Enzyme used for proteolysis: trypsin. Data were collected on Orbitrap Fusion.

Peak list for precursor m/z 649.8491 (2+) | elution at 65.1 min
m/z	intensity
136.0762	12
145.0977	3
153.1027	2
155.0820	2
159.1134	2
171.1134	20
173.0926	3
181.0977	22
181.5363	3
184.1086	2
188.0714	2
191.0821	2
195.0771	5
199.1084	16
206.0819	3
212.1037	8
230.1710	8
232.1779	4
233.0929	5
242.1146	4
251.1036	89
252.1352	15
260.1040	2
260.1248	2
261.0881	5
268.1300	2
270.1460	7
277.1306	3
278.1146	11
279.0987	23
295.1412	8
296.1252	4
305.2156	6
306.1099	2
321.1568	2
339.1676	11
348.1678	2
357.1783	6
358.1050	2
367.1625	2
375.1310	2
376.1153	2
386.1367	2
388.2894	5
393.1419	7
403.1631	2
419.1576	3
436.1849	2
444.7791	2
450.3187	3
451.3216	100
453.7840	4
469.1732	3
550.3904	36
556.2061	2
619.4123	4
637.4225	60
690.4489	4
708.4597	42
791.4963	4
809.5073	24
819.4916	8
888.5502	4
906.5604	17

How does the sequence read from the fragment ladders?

Precursor m/z 649.8491, charge 2+, neutral mass 1297.684 Da.

The y ladder begins at 19.018 (water plus a proton) and is read from the C-terminus:
y1 451.3216: +432.3038 = K(+304.21)
y2 550.3904: +99.0688 = V
y3 637.4225: +87.0321 = S
y4 708.4597: +71.0372 = A
y5 809.5073: +101.0476 = T
y6 906.5604: +97.0531 = P
Subtracting the last y ion from MH+: 392.13 = a gap of unknown composition

For the b series, read from the N-terminus and start from a proton (1.007):
b2 279.0987: +278.0914 = a mass that would fit D + Y, or F + M, or M + M(+15.99)
b3 393.1419: +114.0432 = N

Combined: <gap 278.0914>NPTASVK(tmtpro). These steps give only the mass of each gap.

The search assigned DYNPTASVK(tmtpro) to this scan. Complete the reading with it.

278.0914 Da is DY, whose residues add up to 278.090.
The peptide's calculated mass is 1297.684 Da.

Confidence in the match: 99%
Matched peaks: 451.3216 y1; 550.3904 y2; 637.4225 y3; 708.4597 y4; 809.5073 y5; 906.5604 y6; 453.7840 y6²⁺; 279.0987 b2; 393.1419 b3; 619.4123 y3-H2O; 690.4489 y4-H2O; 791.4963 y5-H2O; 888.5502 y6-H2O; 444.7791 y6-H2O²⁺; 261.0881 b2-H2O; 375.1310 b3-H2O; 376.1153 b3-NH3; 251.1036 a2; 145.0977 internal TA-CO; 155.0820 internal TA-H2O; 171.1134 internal PT-CO; 173.0926 internal TA; 181.0977 internal PT-H2O; 184.1086 internal NP-CO; 199.1084 internal PT; 212.1037 internal NP; 242.1146 internal TAS-H2O; 252.1352 internal PTA-H2O; 260.1248 internal TAS; 270.1460 internal PTA; 278.1146 internal YN; 357.1783 internal PTAS; 136.0762 Imm-Y; 305.2156 whole tag